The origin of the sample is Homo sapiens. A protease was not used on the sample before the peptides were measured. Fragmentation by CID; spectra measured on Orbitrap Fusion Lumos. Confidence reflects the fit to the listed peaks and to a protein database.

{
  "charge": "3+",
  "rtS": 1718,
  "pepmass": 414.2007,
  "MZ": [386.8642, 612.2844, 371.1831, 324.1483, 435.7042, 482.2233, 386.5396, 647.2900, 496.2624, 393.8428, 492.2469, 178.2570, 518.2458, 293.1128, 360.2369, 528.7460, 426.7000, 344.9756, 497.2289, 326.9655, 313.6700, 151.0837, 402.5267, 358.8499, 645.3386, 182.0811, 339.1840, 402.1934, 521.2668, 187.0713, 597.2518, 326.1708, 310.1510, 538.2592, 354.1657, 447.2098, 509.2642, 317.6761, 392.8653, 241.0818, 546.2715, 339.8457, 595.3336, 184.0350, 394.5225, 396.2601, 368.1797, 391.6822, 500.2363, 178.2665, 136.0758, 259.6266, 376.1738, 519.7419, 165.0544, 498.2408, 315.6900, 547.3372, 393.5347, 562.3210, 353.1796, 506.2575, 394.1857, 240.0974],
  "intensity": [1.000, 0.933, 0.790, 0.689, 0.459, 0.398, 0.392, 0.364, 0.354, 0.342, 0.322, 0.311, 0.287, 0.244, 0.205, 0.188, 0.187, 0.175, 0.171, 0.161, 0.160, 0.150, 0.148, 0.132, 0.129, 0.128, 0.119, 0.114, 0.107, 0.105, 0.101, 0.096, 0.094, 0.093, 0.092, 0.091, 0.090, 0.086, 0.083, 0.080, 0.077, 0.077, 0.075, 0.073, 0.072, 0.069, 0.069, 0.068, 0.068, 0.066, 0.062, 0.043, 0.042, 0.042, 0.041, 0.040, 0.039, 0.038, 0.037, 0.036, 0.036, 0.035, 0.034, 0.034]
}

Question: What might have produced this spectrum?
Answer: QEIEDKM[+15.9949]KGF (99%)

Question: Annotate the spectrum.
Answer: y4 = 498.2408, y5^2 = 313.6700, y6^2 = 371.1831, y7^2 = 435.7042, y8^2 = 492.2469, b4 = 500.2363, b9^2 = 538.2592, y6-CH4SO^2 = 339.1840, y7-H2O^2 = 426.7000, b2-H2O = 240.0974, b2-NH3 = 241.0818, b3-H2O = 353.1796, b3-NH3 = 354.1657, b4-H2O = 482.2233, b5-H2O = 597.2518, precursor-CH4SO^3 = 392.8653

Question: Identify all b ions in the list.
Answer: b4 and b9.

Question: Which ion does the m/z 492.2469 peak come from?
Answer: m/z 492.2469 represents y8^2, namely the last 8 residues (IEDKMKGF), charge 2+.

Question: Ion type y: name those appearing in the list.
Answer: y4, y5, y6, y7 and y8.

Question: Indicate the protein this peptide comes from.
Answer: Uncharacterized protein C8orf76 (C8orf76, Q96K31), residues 295 to 304 (shared; other genes: 1).